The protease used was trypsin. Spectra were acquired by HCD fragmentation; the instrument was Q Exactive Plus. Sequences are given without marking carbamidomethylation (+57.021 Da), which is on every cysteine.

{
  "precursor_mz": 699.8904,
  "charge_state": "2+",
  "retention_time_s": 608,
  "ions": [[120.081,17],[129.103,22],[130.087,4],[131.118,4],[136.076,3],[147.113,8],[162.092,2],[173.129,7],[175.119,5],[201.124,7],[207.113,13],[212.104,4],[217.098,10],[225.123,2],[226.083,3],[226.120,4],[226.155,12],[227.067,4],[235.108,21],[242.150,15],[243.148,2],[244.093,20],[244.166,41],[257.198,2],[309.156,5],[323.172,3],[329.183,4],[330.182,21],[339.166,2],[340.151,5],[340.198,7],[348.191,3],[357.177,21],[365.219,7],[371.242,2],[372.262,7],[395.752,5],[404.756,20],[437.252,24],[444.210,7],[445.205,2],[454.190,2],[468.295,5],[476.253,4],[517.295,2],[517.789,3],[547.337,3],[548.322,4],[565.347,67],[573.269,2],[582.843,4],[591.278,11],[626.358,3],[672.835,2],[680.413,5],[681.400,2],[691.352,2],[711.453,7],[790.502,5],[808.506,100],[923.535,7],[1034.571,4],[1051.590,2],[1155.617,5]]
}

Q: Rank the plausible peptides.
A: FSLQDPPNKKPK
Probability correct: 99%
Next best: none found

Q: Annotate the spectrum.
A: y1 at 147.113; y2 at 244.166; y3 at 372.262; y6 at 711.453; y7 at 808.506; y7²⁺ at 404.756; y8 at 923.535; y9 at 1051.590; y10²⁺ at 582.843; y11²⁺ at 626.358; b2 at 235.108; b3 at 348.191; b4 at 476.253; b5 at 591.278; b10 at 1155.617; y1-H2O at 129.103; y1-NH3 at 130.087; y2-H2O at 226.155; y9-NH3 at 1034.571; y9-H2O²⁺ at 517.295; y9-NH3²⁺ at 517.789; b2-H2O at 217.098; b3-H2O at 330.182; b5-H2O at 573.269; a2 at 207.113; internal-SL-CO at 173.129; internal-SL at 201.124; internal-PN at 212.104; internal-LQ at 242.150; internal-NK at 243.148; internal-QD at 244.093; internal-KK at 257.198; internal-PPN at 309.156; internal-SLQ at 329.183; internal-PNK at 340.198; internal-LQD at 357.177; internal-NKK at 371.242; internal-PPNK at 437.252; internal-SLQD at 444.210; internal-PNKK at 468.295; internal-PPNKK at 565.347; imm. F at 120.081